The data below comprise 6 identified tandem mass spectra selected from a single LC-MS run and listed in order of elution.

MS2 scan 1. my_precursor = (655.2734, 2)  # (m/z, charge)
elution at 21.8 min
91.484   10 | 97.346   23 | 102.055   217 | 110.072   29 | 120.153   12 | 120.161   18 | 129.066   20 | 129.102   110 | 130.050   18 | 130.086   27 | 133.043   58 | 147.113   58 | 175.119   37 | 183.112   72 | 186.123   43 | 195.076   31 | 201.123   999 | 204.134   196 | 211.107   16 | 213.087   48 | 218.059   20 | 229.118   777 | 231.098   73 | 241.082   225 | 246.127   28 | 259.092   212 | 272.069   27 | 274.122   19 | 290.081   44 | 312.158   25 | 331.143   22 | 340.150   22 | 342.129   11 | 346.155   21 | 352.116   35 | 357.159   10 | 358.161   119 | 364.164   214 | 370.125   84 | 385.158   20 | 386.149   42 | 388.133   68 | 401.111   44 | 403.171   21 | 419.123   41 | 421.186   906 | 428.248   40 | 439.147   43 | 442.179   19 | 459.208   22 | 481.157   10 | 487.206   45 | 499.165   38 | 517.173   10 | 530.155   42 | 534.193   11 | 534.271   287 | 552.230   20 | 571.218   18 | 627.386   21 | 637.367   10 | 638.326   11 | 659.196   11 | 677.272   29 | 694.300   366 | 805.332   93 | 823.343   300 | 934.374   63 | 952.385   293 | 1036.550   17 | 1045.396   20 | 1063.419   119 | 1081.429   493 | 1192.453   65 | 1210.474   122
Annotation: 147.11 -> y1+, 204.13 -> y2+, 364.16 -> y3+, 421.19 -> y4+, 534.27 -> y5+, 694.30 -> y6+, 823.34 -> y7+, 952.39 -> y8+, 1081.43 -> y9+, 1210.47 -> y10+, 229.12 -> b2+, 358.16 -> b3+, 487.21 -> b4+, 129.10 -> y1-H2O+, 130.09 -> y1-NH3+, 186.12 -> y2-H2O+, 346.16 -> y3-H2O+, 677.27 -> y6-NH3+, 805.33 -> y7-H2O+, 403.17 -> y7-H2O++, 934.37 -> y8-H2O+, 1063.42 -> y9-H2O+, 1192.45 -> y10-H2O+, 211.11 -> b2-H2O+, 340.15 -> b3-H2O+, 201.12 -> a2+, 459.21 -> a4+, 218.06 -> int(GC[+57.0215]), 231.10 -> int(EE-CO), 241.08 -> int(EE-H2O), 246.13 -> int(C[+57.0215]I-CO), 259.09 -> int(EE), 272.07 -> int(EC[+57.0215]-H2O), 274.12 -> int(C[+57.0215]I), 290.08 -> int(EC[+57.0215]), 331.14 -> int(C[+57.0215]IG), 370.13 -> int(EEE-H2O), 388.13 -> int(EEE), 401.11 -> int(EEC[+57.0215]-H2O), 419.12 -> int(EEC[+57.0215]), 102.06 -> imm. E, 133.04 -> imm. C(cam)
Top candidate: VEEEEC[+57.0215]IGC[+57.0215]GK
Probability: 99%
Calculated mass: 1308.5326 Da | Precursor error: -0.3 ppm | Matched intensity: 90%

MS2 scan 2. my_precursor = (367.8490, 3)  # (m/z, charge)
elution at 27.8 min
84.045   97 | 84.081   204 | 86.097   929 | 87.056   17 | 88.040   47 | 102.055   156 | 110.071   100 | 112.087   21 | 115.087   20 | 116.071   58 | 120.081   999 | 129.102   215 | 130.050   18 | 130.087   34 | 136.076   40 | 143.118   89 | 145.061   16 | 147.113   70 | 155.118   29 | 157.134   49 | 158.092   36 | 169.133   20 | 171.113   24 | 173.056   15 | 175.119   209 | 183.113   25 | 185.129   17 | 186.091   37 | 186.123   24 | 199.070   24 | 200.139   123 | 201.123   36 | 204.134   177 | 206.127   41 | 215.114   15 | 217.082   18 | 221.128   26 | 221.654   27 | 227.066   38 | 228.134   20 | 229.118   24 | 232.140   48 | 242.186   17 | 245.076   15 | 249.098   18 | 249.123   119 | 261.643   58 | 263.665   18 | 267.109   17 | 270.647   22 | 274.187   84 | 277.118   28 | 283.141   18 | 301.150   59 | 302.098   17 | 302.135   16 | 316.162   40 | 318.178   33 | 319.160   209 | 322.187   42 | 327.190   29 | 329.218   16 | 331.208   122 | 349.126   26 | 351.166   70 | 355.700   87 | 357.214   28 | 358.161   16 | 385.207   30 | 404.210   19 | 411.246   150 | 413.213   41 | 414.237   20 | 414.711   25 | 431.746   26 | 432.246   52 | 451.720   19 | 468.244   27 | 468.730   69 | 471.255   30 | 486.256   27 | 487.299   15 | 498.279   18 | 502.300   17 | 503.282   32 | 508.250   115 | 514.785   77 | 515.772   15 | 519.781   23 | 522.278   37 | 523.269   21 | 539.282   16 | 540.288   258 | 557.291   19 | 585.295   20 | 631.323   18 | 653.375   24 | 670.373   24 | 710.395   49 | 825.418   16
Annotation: 175.12 -> y1+, 274.19 -> y2+, 411.25 -> y3+, 206.13 -> y3++, 540.29 -> y4+, 270.65 -> y4++, 653.38 -> y5+, 327.19 -> y5++, 710.40 -> y6+, 355.70 -> y6++, 825.42 -> y7+, 413.21 -> y7++, 277.12 -> b2+, 158.09 -> y1-NH3+, 522.28 -> y4-H2O+, 261.64 -> y4-H2O++, 404.21 -> y7-H2O++, 468.73 -> y8-H2O++, 249.12 -> a2+, 143.12 -> int(GI-CO), 145.06 -> int(DG-CO), 171.11 -> int(GI), 173.06 -> int(DG), 217.08 -> int(ED-CO), 227.07 -> int(ED-H2O), 245.08 -> int(ED), 249.10 -> int(EH-H2O), 267.11 -> int(EH), 302.10 -> int(EDG), 84.05 -> imm. E-H2O, 86.10 -> imm. L/I, 88.04 -> imm. D, 102.06 -> imm. E, 110.07 -> imm. H, 112.09 -> imm. R-NH3, 120.08 -> imm. F
Top candidate: FEDGIEHVR
Probability: 99%
Calculated mass: 1100.5251 Da | Precursor error: +0.1 ppm | Matched intensity: 59%

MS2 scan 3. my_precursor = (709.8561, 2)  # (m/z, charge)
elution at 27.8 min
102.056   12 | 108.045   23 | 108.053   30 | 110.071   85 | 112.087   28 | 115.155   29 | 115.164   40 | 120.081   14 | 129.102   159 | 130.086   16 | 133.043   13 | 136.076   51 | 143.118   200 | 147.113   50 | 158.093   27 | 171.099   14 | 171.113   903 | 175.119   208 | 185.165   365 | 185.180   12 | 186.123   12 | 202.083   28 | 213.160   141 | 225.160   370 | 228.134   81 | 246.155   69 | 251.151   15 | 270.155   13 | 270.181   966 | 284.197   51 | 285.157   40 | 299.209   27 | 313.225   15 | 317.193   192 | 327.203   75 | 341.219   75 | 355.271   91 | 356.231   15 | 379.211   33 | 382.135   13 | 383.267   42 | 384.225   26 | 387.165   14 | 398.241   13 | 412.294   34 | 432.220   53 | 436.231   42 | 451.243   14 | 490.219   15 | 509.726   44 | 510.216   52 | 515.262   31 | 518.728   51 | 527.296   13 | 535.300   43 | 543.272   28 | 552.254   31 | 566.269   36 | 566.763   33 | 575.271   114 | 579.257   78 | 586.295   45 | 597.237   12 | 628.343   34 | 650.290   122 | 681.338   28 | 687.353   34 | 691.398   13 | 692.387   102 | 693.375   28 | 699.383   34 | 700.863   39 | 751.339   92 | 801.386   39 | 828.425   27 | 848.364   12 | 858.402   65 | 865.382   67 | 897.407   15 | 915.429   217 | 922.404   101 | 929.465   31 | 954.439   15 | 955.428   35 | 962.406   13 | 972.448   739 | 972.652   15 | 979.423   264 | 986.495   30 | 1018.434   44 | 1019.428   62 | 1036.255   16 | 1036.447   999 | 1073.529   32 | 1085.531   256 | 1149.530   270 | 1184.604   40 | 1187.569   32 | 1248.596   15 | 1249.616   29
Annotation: 175.12 -> y1+, 246.16 -> y2+, 317.19 -> y3+, 432.22 -> y4+, 579.26 -> y5+, 650.29 -> y6+, 751.34 -> y7+, 865.38 -> y8+, 922.40 -> y9+, 979.42 -> y10+, 490.22 -> y10++, 1036.45 -> y11+, 518.73 -> y11++, 1149.53 -> y12+, 575.27 -> y12++, 1248.60 -> y13+, 171.11 -> b2+, 270.18 -> b3+, 383.27 -> b4+, 158.09 -> y1-NH3+, 586.30 -> y6-CH4SO+, 801.39 -> y8-CH4SO+, 848.36 -> y8-NH3+, 858.40 -> y9-CH4SO+, 915.43 -> y10-CH4SO+, 962.41 -> y10-NH3+, 972.45 -> y11-CH4SO+, 1018.43 -> y11-H2O+, 1019.43 -> y11-NH3+, 509.73 -> y11-H2O++, 510.22 -> y11-NH3++, 1085.53 -> y12-CH4SO+, 543.27 -> y12-CH4SO++, 566.27 -> y12-H2O++, 1184.60 -> y13-CH4SO+, 143.12 -> a2+, 355.27 -> a4+, 185.17 -> int(VI-CO), 213.16 -> int(VI), 228.13 -> int(IGG), 284.20 -> int(AVI), 285.16 -> int(IGGG), 327.20 -> int(VIGG), 341.22 -> int(AVIG), 112.09 -> imm. R-NH3
Top candidate: VAVIGGGNTAM[+15.9949]DAAR
Probability: 99%
Calculated mass: 1417.6984 Da | Precursor error: -0.5 ppm | Matched intensity: 79%

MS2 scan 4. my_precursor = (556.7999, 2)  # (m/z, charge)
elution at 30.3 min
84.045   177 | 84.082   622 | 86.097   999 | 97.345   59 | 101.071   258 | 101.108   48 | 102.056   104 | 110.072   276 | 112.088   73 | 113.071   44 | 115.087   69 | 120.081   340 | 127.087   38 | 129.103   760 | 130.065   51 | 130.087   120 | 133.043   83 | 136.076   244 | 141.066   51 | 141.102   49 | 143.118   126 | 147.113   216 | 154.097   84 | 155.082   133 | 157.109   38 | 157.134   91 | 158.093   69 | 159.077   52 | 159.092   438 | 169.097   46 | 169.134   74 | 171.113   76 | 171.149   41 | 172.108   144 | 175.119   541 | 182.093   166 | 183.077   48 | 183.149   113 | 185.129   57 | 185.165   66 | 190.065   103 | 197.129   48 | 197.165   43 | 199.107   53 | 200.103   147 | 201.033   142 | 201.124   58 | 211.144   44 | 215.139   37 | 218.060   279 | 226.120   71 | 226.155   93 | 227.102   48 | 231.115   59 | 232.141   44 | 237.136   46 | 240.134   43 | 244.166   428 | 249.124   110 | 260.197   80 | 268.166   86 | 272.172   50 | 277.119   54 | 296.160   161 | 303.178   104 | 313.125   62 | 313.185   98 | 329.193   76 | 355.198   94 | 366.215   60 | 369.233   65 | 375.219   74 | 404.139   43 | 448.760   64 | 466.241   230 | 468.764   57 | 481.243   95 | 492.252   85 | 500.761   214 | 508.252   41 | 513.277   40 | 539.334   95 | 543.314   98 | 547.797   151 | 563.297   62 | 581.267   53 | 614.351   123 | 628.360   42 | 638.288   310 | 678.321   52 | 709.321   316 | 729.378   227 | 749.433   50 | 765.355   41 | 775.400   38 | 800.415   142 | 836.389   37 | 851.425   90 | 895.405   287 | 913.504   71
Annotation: 147.11 -> y1+, 244.17 -> y2+, 543.31 -> y5+, 614.35 -> y6+, 729.38 -> y7+, 800.42 -> y8+, 913.50 -> y9+, 200.10 -> b2+, 313.19 -> b3+, 129.10 -> y1-H2O+, 130.09 -> y1-NH3+, 226.16 -> y2-H2O+, 355.20 -> y3-H2O+, 182.09 -> b2-H2O+, 183.08 -> b2-NH3+, 296.16 -> b3-NH3+, 366.22 -> b4-H2O+, 481.24 -> b5-H2O+, 851.43 -> b9-H2O+, 101.07 -> a1+, 172.11 -> a2+, 547.80 -> parent-H2O++, 84.05 -> imm. E-H2O, 84.08 -> imm. K-NH3, 86.10 -> imm. L/I, 101.11 -> imm. K, 102.06 -> imm. E
Top candidate: QALADAGLEPK
Probability: 99%
Calculated mass: 1111.5873 Da | Precursor error: -1.9 ppm | Matched intensity: 43%
Probably co-isolated: GC[+57.0215]WAGDYQR (2+, m/z 556.73): 175.12 -> y1+, 218.06 -> b2+, 303.18 -> y2+, 404.14 -> b3+, 466.24 -> y3+, 581.27 -> y4+, 638.29 -> y5+, 895.41 -> y7+

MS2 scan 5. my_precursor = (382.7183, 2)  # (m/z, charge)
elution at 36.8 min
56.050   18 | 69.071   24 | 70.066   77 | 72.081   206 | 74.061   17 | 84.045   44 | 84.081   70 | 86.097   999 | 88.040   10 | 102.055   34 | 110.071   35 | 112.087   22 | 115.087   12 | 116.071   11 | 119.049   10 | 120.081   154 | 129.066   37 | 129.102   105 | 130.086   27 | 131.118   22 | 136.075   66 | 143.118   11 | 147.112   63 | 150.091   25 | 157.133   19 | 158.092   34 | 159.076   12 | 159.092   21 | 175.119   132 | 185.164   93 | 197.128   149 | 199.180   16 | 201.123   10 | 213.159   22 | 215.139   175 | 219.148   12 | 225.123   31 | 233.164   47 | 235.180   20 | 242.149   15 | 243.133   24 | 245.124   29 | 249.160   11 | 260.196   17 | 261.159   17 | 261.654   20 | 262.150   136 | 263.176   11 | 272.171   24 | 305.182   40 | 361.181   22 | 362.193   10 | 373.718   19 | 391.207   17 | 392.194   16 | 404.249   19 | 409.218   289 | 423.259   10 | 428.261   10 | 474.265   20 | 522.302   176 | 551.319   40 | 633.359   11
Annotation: 147.11 -> y1+, 404.25 -> y4+, 551.32 -> y5+, 361.18 -> b3+, 129.10 -> y1-H2O+, 130.09 -> y1-NH3+, 633.36 -> y6-NH3+, 373.72 -> parent-H2O++, 72.08 -> imm. V, 74.06 -> imm. T, 84.08 -> imm. K-NH3, 120.08 -> imm. F
Top candidate: NVFGTVK
Probability: 85%
Lower-ranked matches: none of these 15%
Calculated mass: 763.4228 Da | Precursor error: -1.0 ppm | Matched intensity: 19%

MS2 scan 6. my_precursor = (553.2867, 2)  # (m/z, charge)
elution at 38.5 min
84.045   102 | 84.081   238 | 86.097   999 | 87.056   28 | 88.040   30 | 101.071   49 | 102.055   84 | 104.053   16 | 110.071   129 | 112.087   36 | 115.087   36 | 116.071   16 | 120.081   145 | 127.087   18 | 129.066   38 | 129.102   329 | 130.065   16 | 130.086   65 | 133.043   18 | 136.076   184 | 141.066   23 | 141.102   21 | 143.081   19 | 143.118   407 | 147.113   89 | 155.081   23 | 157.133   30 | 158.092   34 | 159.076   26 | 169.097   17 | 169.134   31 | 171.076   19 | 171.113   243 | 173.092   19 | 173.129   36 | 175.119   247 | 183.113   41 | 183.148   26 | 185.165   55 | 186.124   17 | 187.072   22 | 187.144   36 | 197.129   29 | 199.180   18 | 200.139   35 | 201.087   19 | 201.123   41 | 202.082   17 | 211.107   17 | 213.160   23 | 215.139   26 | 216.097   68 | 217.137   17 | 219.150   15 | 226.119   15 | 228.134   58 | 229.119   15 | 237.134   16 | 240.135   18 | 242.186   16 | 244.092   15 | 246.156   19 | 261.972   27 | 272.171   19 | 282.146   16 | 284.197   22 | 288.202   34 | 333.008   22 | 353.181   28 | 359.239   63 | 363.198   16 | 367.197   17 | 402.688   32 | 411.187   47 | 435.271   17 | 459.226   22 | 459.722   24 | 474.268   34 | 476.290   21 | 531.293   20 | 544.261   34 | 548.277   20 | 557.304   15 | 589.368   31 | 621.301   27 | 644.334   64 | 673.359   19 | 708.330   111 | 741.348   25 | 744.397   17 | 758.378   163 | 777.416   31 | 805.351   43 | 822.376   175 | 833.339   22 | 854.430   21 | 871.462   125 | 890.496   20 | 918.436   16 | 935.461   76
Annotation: 175.12 -> y1+, 288.20 -> y2+, 359.24 -> y3+, 474.27 -> y4+, 621.30 -> y5+, 708.33 -> y6+, 822.38 -> y7+, 935.46 -> y8+, 171.11 -> b2+, 284.20 -> b3+, 158.09 -> y1-NH3+, 557.30 -> y5-CH4SO+, 644.33 -> y6-CH4SO+, 758.38 -> y7-CH4SO+, 805.35 -> y7-NH3+, 402.69 -> y7-H2O++, 871.46 -> y8-CH4SO+, 918.44 -> y8-NH3+, 459.23 -> y8-H2O++, 459.72 -> y8-NH3++, 143.12 -> a2+, 159.08 -> int(DA-CO), 185.17 -> int(VI-CO), 187.07 -> int(DA), 200.14 -> int(IN-CO), 202.08 -> int(NS), 213.16 -> int(VI), 228.13 -> int(IN), 86.10 -> imm. L/I, 87.06 -> imm. N, 88.04 -> imm. D, 104.05 -> imm. M, 112.09 -> imm. R-NH3
Top candidate: AVINSM[+15.9949]DAIR
Probability: 99%
Calculated mass: 1104.5597 Da | Precursor error: -0.8 ppm | Matched intensity: 55%

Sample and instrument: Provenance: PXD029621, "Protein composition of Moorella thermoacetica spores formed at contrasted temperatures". The specimen is from Moorella thermoacetica ATCC 39073. Spores lysed by bead beating, proteins given a short SDS-PAGE migration and in-gel trypsin digestion; nanoLC C18 75-min gradient on a Q Exactive Plus, data-dependent HCD, label-free spectral counting. Sample details: strain: ATCC 39073; material: spores; treatment: sporulation at 55 °C; medium: meat liver agar; extract: total spore protein extract. Digestion of the proteins employed trypsin. Precursors were fragmented using HCD; instrument: Exactive Plus.